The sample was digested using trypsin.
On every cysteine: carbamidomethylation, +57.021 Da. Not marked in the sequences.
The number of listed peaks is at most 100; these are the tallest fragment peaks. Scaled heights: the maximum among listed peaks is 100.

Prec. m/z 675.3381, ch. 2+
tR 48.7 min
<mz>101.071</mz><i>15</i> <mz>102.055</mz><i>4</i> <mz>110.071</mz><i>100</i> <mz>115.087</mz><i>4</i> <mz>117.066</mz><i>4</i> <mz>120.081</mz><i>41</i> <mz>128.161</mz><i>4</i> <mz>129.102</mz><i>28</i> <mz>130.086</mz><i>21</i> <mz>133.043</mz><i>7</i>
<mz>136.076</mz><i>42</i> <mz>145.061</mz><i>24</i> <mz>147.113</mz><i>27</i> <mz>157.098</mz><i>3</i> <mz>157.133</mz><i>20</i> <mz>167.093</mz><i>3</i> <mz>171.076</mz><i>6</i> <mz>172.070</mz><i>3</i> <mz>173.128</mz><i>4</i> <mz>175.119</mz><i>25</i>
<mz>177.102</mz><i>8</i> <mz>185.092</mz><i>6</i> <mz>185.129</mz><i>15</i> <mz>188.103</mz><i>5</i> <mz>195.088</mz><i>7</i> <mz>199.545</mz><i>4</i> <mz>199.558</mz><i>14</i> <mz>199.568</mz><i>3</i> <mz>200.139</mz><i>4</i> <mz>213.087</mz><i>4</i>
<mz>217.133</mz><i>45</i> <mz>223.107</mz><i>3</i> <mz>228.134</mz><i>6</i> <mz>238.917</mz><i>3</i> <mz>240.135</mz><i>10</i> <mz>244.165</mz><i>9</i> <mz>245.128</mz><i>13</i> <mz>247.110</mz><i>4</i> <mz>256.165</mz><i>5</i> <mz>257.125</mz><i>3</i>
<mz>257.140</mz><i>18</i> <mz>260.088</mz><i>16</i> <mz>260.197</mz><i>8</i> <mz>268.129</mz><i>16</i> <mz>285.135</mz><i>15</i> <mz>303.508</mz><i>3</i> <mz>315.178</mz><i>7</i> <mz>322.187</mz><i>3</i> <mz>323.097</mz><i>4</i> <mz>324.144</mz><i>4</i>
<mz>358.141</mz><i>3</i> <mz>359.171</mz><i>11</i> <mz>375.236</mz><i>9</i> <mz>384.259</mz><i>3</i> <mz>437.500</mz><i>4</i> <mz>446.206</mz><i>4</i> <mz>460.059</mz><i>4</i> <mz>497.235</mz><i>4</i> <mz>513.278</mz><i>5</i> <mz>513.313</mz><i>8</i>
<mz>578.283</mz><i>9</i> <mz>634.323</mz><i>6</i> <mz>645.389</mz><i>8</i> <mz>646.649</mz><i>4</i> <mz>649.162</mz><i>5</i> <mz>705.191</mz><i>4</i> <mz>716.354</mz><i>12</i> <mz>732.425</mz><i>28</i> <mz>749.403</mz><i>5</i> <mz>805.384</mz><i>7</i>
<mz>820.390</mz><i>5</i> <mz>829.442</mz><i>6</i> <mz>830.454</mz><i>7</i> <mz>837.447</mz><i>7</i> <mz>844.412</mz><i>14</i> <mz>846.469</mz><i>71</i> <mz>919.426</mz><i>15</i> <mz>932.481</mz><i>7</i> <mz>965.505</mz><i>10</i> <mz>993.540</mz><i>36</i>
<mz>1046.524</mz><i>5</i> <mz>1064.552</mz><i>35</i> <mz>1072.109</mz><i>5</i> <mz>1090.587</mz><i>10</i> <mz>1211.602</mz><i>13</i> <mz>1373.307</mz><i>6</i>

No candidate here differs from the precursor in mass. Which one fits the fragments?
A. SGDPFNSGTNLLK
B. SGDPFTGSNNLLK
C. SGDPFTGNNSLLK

A, peptide SGDPFNSGTNLLK.

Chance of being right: 99%
Interpreted peaks: 147.113 y1; 260.197 y2; 645.389 y6; 732.425 y7; 846.469 y8; 993.540 y9; 1090.587 y10; 145.061 b2; 260.088 b3; 129.102 y1-H2O; 130.086 y1-NH3; 829.442 y8-NH3; 117.066 a2; 359.171 int(PFN); 446.206 int(PFNS); 120.081 immonium F